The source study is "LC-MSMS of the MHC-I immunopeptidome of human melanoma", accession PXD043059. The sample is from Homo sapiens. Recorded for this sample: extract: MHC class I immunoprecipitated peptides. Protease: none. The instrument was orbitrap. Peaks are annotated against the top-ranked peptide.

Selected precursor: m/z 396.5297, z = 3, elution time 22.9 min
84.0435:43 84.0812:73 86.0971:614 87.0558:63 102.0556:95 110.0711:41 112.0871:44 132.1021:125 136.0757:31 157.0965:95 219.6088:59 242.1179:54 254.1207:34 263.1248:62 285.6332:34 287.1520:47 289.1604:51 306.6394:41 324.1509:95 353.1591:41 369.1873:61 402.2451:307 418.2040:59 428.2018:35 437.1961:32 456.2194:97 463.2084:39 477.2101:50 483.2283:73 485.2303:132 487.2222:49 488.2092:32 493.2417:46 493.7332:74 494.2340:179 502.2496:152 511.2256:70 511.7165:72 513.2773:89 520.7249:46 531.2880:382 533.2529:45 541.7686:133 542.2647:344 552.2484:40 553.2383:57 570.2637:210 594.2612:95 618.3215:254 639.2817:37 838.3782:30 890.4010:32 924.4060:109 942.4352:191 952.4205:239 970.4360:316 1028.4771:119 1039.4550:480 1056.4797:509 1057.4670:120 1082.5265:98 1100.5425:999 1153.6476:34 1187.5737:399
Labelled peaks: 132.1021 is y1, 402.2451 is y3, 531.2880 is y4, 618.3215 is y5, 502.2496 is y8²⁺, 1100.5425 is y9, 456.2194 is b4, 570.2637 is b5, 285.6332 is b5²⁺, 942.4352 is b8, 1056.4797 is b9, 513.2773 is y4-H2O, 493.2417 is y8-H2O²⁺, 493.7332 is y8-NH3²⁺, 1082.5265 is y9-H2O, 541.7686 is y9-H2O²⁺, 542.2647 is y9-NH3²⁺, 219.6088 is b4-H2O²⁺, 552.2484 is b5-H2O, 553.2383 is b5-NH3, 639.2817 is b6-H2O, 463.2084 is b8-NH3²⁺, 1039.4550 is b9-NH3, 157.0965 is a2, 1187.5737 is precursor, 369.1873 is int. PRD, 483.2283 is int. PRDN, 487.2222 is int. NSER, 84.0435 is immonium E-H2O, 86.0971 is immonium L/I, 87.0558 is immonium N, 102.0556 is immonium E, 112.0871 is immonium R-NH3
Likeliest peptide: SPRDNSERNL (confidence 98%)
Theoretical neutral mass: 1186.5691 Da
Precursor error: -1.5 ppm
Bonds covered: 8 of 9
Species: Homo sapiens